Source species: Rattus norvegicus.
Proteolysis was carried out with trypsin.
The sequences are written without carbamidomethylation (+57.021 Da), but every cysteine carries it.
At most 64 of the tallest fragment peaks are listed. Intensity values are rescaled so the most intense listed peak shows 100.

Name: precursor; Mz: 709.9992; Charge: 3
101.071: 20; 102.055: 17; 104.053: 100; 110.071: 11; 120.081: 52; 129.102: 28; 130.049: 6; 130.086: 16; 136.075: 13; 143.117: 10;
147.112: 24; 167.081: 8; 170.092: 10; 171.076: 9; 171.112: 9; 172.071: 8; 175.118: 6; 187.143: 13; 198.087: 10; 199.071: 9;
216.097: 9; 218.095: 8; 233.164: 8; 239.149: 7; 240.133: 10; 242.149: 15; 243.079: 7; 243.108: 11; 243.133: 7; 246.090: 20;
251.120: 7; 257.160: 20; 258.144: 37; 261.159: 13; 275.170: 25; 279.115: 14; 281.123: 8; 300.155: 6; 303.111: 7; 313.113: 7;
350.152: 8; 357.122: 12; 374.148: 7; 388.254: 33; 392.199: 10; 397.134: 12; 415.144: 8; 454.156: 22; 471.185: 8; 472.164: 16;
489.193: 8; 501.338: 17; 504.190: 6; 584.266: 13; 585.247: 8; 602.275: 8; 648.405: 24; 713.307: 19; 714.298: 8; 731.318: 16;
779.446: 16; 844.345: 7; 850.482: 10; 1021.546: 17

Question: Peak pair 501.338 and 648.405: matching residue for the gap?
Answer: The match is phenylalanine (F): gap 147.067, residue mass 147.068.

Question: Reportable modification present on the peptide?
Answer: No, nothing to report.

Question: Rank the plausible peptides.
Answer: QSDTGLEMNMGNAMFLLQK
Reliability: 0.99
Runners-up: none

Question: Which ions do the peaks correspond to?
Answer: y1 (147.112); y2 (275.170); y3 (388.254); y4 (501.338); y5 (648.405); y6 (779.446); y7 (850.482); y9 (1021.546); b2 (216.097); b5 (489.193); b6 (602.275); b7 (731.318); y1-H2O (129.102); y1-NH3 (130.086); y2-H2O (257.160); y2-NH3 (258.144); b2-H2O (198.087); b2-NH3 (199.071); b3-H2O (313.113); b4-NH3 (415.144); b5-H2O (471.185); b5-NH3 (472.164); b6-H2O (584.266); b6-NH3 (585.247); b7-H2O (713.307); b7-NH3 (714.298); b8-H2O (844.345); a1 (101.071); GL-CO internal (143.117); GL internal (171.112); GN internal (172.071); MN-CO internal (218.095); FL-CO internal (233.164); LQ internal (242.149); GNA internal (243.108); LE internal (243.133); MN internal (246.090); MF-CO internal (251.120); FL internal (261.159); MF internal (279.115); GLE internal (300.155); NMG internal (303.111); AMF internal (350.152); MGNA internal (374.148); MFL internal (392.199); immonium E (102.055); immonium M (104.053); immonium F (120.081)

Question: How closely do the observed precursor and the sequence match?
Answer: Theoretical m/z = 710.0006, thus error = -1.9 ppm.

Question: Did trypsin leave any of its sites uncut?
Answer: The peptide contains none.

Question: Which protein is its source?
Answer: Corticosteroid-binding globulin (Serpina6, P31211), residues 110 to 128.

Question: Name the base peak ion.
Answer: m/z 104.053 is immonium M: the immonium ion of methionine.